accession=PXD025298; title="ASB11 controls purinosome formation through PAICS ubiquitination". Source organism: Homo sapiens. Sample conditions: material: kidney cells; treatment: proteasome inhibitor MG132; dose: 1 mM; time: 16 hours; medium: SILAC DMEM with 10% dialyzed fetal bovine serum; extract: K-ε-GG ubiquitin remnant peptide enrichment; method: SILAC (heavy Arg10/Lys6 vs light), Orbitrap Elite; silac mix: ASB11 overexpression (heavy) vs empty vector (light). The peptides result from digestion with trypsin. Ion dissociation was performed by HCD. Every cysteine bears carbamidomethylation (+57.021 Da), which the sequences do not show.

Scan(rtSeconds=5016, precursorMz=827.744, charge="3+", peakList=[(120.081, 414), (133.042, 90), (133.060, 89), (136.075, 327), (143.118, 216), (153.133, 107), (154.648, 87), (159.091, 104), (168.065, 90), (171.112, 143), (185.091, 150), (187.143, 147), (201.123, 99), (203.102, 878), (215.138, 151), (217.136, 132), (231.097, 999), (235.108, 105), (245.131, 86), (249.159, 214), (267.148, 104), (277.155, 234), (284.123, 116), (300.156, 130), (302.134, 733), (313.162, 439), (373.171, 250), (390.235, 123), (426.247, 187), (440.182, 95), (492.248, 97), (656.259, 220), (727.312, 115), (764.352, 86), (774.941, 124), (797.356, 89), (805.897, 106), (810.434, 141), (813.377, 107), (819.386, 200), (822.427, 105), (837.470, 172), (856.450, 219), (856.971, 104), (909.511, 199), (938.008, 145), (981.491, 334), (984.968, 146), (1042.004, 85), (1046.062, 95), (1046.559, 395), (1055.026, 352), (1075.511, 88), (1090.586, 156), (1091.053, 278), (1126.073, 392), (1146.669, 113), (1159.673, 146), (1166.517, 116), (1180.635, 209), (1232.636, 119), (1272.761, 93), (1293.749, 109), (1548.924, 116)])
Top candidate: TEAAFSYYEFLLHVQQQICK(+6.02)
ID confidence: 99%
Modified residues: a heavy SILAC label on K20
Elemental formula: C108[13C]6H167N27O33S
Calculated monoisotopic mass: 2480.2142 Da
Backbone bonds with an ion: 15 of 19
Protein match: Protein transport protein Sec24B (SEC24B, O95487)
Location: 1249-1268
Organism: Homo sapiens
Observed mass: 2480.210 Da
Assigned peaks: 231.097 = b2; 203.102 = a2; 302.134 = b3; 313.162 = y2; 120.081 = imm F; 1046.559 = y8; 1126.073 = y18^2; 1055.026 = y16^2; 981.491 = y15^2; 136.075 = imm Y; 373.171 = b4; 856.450 = y13^2; 909.511 = y7; 426.247 = y3; 1090.586 = y17^2; 1159.673 = y9; 938.008 = y14^2; 810.434 = y6; 774.941 = y12^2; 284.123 = b3-H2O; 153.133 = y1; 235.108 = internal-FS; 440.182 = internal-YEF; 1046.062 = y16-H2O^2; 1272.761 = y10; 133.042 = imm C(cam)